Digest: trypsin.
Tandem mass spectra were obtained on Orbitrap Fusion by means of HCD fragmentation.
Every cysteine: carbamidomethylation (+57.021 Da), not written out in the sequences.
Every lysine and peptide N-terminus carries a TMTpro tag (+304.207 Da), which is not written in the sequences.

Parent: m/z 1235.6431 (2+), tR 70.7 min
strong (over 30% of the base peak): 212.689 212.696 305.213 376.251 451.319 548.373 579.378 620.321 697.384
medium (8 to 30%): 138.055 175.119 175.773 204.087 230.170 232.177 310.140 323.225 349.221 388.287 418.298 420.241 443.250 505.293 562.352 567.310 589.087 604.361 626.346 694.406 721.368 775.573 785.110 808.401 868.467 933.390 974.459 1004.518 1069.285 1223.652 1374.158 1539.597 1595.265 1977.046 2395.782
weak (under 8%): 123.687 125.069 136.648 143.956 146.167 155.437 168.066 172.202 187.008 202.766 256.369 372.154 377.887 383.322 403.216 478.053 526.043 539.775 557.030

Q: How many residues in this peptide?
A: Its length is 17 residues.

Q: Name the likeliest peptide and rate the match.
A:
1) AEDTSPVIGELWSSDQK, fairly confident

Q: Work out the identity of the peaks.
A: 305.213 = cleaved tag | 376.251 = b1 | 451.319 = y1 | 505.293 = b2 | 562.352 = y2-NH3 | 579.378 = y2 | 620.321 = b3 | 694.406 = y3 | 721.368 = b4 | 808.401 = b5 | 868.467 = y5 | 1004.518 = b7

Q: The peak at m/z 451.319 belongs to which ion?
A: The peak at m/z 451.319 is the ion y1, which here means the last residue (K), charge 1+.

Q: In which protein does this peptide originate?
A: Ankyrin repeat and LEM domain-containing protein 2 (Ankle2, Q7TP65), residues 492 to 508; number of other genes with the same peptide: 1.